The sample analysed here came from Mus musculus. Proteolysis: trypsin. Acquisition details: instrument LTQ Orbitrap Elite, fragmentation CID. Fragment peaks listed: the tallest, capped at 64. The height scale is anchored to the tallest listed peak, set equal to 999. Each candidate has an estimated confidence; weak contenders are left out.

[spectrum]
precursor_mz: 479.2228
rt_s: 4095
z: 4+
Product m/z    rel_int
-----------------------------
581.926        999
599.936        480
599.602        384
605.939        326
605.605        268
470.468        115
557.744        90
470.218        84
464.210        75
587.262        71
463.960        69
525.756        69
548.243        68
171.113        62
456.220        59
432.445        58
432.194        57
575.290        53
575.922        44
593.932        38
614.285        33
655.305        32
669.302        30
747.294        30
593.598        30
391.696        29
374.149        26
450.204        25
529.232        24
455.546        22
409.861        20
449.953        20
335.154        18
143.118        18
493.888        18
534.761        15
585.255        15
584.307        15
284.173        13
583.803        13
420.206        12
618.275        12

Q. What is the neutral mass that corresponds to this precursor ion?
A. First m/z − 1.00728, then × 4: 1912.862 Da.

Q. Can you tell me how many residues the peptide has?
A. It contains 17 residues.

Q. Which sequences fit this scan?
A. VATYDHIGPNVC[+57.0215]MGDHK
Confidence in the match: almost certain, 99%

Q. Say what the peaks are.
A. a2 143.118 | b2 171.113 | y2 284.173 | b6-H2O++ 335.154 | y6++ 374.149 | b7-H2O++ 391.696 | y11+++ 409.861 | b8-H2O++ 420.206 | y12+++ 455.546 | y4 456.220 | y13+++ 493.888 | b10-H2O++ 525.756 | y9++ 529.232 | b10++ 534.761 | y14+++ 548.243 | y10++ 557.744 | b11-H2O++ 575.290 | y15+++ 581.926 | y5 587.262 | y16+++ 605.605 | y16+++ 13C 605.939 | y11++ 614.285 | b12-H2O++ 655.305 | b6-H2O 669.302 | y6 747.294

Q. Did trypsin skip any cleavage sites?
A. The peptide contains none.

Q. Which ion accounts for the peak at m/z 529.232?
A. That peak, m/z 529.232, is y9++: the last 9 residues (PNVCMGDHK), charge 2+.

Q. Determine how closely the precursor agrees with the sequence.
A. The deviation from the calculated m/z of 479.2213 is +3.2 ppm.

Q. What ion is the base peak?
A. m/z 581.926 = y15+++; the last 15 residues (TYDHIGPNVCMGDHK), charge 3+.